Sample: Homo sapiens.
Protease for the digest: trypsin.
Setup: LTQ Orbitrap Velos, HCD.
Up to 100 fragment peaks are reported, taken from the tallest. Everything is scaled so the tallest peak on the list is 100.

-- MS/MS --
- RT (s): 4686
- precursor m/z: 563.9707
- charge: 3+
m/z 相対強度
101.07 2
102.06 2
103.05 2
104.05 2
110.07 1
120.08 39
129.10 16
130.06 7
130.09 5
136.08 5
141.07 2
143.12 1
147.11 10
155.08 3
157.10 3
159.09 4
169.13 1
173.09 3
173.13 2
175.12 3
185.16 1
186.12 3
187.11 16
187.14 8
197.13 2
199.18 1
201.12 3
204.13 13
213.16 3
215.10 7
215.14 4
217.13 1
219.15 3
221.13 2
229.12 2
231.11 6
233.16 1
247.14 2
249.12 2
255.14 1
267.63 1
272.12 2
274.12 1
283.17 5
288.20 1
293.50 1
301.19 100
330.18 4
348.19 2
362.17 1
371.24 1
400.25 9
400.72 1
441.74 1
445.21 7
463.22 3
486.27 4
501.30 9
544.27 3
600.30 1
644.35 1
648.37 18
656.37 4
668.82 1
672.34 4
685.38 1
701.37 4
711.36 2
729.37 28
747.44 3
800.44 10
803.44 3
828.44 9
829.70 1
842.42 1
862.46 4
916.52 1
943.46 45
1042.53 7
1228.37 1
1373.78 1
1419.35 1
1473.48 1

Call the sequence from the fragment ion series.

A neutral mass of 1688.890 Da follows from the precursor at m/z 563.9707 with charge 3+.

The y ions, taken from the C-terminus, build up from water plus a proton (19.018):
y1 147.11: +128.09 = K
y2 204.13: +57.02 = G
y3 301.19: +97.06 = P
y4 400.25: +99.06 = V
y5 501.30: +101.05 = T
y6 648.37: +147.07 = F
y7 747.44: +99.07 = V
y8 862.46: +115.02 = D
Between the last y ion and the whole peptide (MH+): 827.44 = a gap, not read here

b series | from N-terminus | start H+ (1.007):
b2 215.14: +214.13 = maybe L/I + T; order not shown
b3 371.24: +156.10 = R
b4 486.27: +115.03 = D
b5 672.34: +186.07 = W
b6 729.37: +57.03 = G
b7 828.44: +99.07 = V
b8 943.46: +115.02 = D
b9 1042.53: +99.07 = V

Reading, N- to C-terminus: <214.13>RDWGVDVFTVPGK (unresolved stretches are given as masses).

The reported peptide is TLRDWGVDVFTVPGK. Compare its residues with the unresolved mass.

- TL: calculated 214.132, observed 214.13
Whole peptide: calculated 1688.889 Da, measured 1688.890.

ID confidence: 99%
Assignments:
147.11 y1+
204.13 y2+
301.19 y3+
400.25 y4+
501.30 y5+
648.37 y6+
747.44 y7+
862.46 y8+
215.14 b2+
371.24 b3+
186.12 b3++
486.27 b4+
672.34 b5+
729.37 b6+
828.44 b7+
943.46 b8+
1042.53 b9+
129.10 y1-H2O+
130.09 y1-NH3+
187.11 y2-NH3+
283.17 y3-H2O+
197.13 b2-H2O+
711.36 b6-H2O+
187.14 a2+
644.35 a5+
701.37 a6+
800.44 a7+
155.08 PG internal
157.10 GV internal
173.13 TV-CO internal
201.12 TV internal
215.10 VD internal
219.15 VF-CO internal
221.13 FT-CO internal
231.11 FT-H2O internal
247.14 VF internal
249.12 FT internal
272.12 GVD internal
330.18 VFT-H2O internal
348.19 VFT internal
362.17 DVF internal
463.22 DVFT internal
120.08 immonium F
159.09 immonium W